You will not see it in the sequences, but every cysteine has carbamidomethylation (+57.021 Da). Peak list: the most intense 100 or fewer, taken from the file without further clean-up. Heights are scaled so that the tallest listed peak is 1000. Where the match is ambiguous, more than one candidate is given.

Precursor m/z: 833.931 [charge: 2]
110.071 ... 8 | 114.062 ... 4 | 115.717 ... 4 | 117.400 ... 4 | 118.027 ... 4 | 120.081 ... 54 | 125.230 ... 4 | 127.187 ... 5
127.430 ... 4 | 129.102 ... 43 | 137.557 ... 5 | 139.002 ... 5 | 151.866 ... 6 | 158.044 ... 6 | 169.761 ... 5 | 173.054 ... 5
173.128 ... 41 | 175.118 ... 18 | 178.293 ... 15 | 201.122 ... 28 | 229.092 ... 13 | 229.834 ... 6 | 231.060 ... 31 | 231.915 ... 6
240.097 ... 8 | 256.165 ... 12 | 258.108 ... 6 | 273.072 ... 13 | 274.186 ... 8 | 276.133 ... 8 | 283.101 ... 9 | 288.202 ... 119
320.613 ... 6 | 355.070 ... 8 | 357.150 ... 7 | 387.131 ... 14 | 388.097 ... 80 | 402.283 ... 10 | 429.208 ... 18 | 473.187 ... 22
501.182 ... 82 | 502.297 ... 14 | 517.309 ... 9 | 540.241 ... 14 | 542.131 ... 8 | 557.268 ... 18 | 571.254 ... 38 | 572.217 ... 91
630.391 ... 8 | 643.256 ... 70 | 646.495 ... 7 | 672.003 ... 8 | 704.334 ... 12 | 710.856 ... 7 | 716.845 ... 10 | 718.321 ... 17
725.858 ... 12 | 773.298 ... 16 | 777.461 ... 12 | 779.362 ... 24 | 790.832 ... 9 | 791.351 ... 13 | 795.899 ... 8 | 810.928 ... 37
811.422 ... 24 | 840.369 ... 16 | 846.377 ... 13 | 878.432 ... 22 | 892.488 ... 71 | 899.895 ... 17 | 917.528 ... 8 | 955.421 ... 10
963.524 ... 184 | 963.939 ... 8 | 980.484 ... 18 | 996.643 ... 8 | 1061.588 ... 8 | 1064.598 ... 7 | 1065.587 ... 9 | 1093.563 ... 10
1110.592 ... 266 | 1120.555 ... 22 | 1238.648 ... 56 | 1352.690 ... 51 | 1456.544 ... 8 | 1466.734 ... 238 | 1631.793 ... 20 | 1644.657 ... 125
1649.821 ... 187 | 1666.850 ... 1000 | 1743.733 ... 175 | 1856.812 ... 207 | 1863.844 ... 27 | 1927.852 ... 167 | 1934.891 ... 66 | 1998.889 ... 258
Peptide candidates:
1. SLNNQFAS(fo)FIDKVR, very likely, 90%
Chemical formula: C74H115N21O23
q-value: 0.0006
Order not shown by the fragments: S1-L2
Fragment ions: 1666.850 = prec, 1110.592 = y9, 1466.734 = y12, 963.524 = y8, 892.488 = y7, 1238.648 = y10, 120.081 = F immonium, 1352.690 = y11, 173.128 = a2, 201.122 = b2, 557.268 = b5, 429.208 = b4, 175.118 = y1, 540.241 = b5-NH3, 777.461 = y6, 704.334 = b6, 402.283 = y3, 1093.563 = y9-NH3, 517.309 = y4, 630.391 = y5, 274.186 = y2, 357.150 = int(NNQ)

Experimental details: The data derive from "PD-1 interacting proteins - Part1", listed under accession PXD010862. Biological source: Mus musculus. Recorded for this sample: material: CD4+ effector T cells; extract: Strep-Tactin affinity purification of PD-1 complexes. Protein digestion was performed with trypsin. Instrument used: Orbitrap Fusion Lumos. Fragment peaks have been charge-reduced to 1+ wherever their charge could be determined.